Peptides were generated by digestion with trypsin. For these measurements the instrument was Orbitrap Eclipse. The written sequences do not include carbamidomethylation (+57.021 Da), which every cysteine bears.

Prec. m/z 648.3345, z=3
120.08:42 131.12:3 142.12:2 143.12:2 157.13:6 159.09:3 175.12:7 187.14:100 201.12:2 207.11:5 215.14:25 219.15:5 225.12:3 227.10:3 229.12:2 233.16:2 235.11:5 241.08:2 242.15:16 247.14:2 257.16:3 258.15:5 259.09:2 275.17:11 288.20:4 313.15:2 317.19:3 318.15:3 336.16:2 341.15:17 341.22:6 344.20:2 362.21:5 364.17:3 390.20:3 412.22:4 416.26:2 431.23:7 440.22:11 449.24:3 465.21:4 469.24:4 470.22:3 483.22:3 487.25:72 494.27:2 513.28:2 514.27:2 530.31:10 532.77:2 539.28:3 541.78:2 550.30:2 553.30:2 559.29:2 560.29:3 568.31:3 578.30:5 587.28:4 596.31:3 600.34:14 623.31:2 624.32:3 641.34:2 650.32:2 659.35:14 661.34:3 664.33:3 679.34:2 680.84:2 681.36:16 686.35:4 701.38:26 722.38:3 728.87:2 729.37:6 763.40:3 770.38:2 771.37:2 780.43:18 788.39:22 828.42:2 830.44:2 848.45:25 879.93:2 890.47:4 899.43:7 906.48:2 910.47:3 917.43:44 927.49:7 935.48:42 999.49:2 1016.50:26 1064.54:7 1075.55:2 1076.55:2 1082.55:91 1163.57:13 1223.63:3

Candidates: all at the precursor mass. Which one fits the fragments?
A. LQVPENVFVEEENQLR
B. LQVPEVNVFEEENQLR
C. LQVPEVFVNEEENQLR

Choice A (LQVPENVFVEEENQLR). Count of matched b and y ions: 14 for A, 11 for B and 9 for C.

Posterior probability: 0.99
Labelled peaks:
y1: 175.12
y2: 288.20
y3: 416.26
y4: 530.31
y5: 659.35
y6: 788.39
y7: 917.43
y8: 1016.50
y9: 1163.57
b2: 242.15
b3: 341.22
b6: 681.36
b7: 780.43
b8: 927.49
y4-NH3: 513.28
y5-H2O: 641.34
y6-H2O: 770.38
y7-H2O: 899.43
y8-NH3: 999.49
y10-NH3^2: 623.31
b2-NH3: 225.12
b6-NH3: 664.33
b7-NH3: 763.40
b8-NH3: 910.47
internal PEN: 341.15
internal VPEN: 440.22
internal PENVF: 587.28
internal PENVFV: 686.35
imm(F): 120.08
Probable second peptide in the scan: TIFSFTLPDQK, charge 2, m/z 648.85; its peaks: b2 215.14, y2 275.17, b3 362.21, y3 390.20, b4 449.24, y4 487.25, b5 596.31, y5 600.34, y6 701.38, y7 848.45, y8 935.48, y9 1082.55